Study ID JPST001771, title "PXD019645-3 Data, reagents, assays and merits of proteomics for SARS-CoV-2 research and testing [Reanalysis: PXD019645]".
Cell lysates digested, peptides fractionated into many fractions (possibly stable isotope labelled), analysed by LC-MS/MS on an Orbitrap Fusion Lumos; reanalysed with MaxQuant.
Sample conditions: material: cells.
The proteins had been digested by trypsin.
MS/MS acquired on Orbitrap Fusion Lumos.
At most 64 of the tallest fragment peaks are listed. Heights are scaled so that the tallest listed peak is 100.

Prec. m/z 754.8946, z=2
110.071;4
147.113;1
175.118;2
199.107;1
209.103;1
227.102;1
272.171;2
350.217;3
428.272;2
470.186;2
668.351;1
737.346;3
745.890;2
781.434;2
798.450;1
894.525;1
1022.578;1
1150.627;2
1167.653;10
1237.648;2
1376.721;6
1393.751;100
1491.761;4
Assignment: DPEGAQILQERPR
Match probability: 0.99
Alternatives: -
Modified residues: none
Formula: C63H105N21O22
Error: +0.2 ppm
Bonds covered: 7 of 12
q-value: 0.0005
Marked peaks: [(1393.751, "y12"), (1167.653, "y10"), (1376.721, "y12-NH3"), (428.272, "y3"), (1150.627, "y10-NH3"), (745.890, "precursor-H2O++"), (272.171, "y2"), (781.434, "y6-NH3"), (175.118, "y1"), (470.186, "b5"), (668.351, "y5-NH3"), (199.107, "int PE-CO"), (798.450, "y6"), (227.102, "int PE"), (1022.578, "y8-NH3")]